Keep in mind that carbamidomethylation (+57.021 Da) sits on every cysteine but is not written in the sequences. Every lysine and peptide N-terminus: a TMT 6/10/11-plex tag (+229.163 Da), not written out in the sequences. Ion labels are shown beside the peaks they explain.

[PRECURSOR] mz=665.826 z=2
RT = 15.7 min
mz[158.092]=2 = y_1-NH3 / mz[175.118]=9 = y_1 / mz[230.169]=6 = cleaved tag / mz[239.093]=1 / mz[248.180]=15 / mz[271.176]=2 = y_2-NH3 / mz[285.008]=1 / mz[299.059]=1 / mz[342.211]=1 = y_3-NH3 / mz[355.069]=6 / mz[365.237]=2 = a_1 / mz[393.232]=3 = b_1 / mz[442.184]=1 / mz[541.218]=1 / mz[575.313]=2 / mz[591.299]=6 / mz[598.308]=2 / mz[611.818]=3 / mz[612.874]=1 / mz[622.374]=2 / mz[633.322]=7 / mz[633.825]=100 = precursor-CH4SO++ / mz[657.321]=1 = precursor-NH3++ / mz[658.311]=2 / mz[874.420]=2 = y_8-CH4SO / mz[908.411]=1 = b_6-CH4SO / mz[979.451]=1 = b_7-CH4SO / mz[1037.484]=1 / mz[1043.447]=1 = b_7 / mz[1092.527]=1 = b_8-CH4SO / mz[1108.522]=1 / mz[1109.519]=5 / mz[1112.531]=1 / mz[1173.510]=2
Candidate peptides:
1. YCM(ox)NSAALR, probability 90%
Elemental formula: C52[13C]4H92N15[15N]O17S2; Cleavages seen: 3 of 8; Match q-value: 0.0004; Order not shown by the fragments: C2-A7

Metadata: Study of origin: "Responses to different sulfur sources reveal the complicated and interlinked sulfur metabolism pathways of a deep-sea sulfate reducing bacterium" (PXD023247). The specimen is from Oceanidesulfovibrio marinus. Experimental condition: run type: fraction series; strain: CS1; material: cells. Digest: trypsin. Acquisition: HCD on Q Exactive Plus.